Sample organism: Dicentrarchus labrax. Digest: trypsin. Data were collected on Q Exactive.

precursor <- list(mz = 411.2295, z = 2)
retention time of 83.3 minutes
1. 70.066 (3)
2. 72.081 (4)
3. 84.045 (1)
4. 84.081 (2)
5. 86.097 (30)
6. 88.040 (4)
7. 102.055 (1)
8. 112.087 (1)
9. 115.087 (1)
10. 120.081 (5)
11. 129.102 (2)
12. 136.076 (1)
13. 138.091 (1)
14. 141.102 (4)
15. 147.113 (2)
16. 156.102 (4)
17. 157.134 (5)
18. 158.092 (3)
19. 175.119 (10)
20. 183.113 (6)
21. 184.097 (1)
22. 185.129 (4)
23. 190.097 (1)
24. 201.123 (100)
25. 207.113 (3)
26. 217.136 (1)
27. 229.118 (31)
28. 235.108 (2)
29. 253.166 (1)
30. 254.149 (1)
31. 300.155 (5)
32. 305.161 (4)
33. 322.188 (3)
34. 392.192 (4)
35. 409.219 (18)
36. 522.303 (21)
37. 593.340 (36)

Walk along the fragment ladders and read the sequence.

With m/z 411.2295 and charge 2+, the precursor has a neutral mass of 820.444 Da.

y-ion series, C-terminus onward, starting at 19.018 (water plus a proton):
y1 175.119: +156.101 = R
y2 322.188: +147.069 = F
y3 409.219: +87.031 = S
y4 522.303: +113.084 = L/I
y5 593.340: +71.037 = A
The gap from the last y ion to the whole peptide (MH+) is 228.11, which corresponds to a gap that fits D + L/I, or E + V, or M + P (order open)

b series from the N-terminal end, starting value H+ (1.007):
b2 229.118: +228.111 = a gap that fits D + L/I, or E + V, or M + P (order open)
b3 300.155: +71.037 = A

That gives {228.111}ALSFR; these steps do not settle the rest. Read L as L or I.

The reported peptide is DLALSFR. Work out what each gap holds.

228.111: DL, 228.111 by calculation
Whole peptide: calculated 820.444 Da, measured 820.444.

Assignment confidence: 0.98
Identified fragments: 86.10 [imm(L/I)]; 88.04 [a1]; 112.09 [imm(R-NH3)]; 120.08 [imm(F)]; 157.13 [LA-CO internal]; 158.09 [y1-NH3]; 175.12 [y1]; 185.13 [LA internal]; 201.12 [a2]; 207.11 [SF-CO internal]; 229.12 [b2]; 235.11 [SF internal]; 300.16 [b3]; 305.16 [y2-NH3]; 322.19 [y2]; 392.19 [y3-NH3]; 409.22 [y3]; 522.30 [y4]; 593.34 [y5]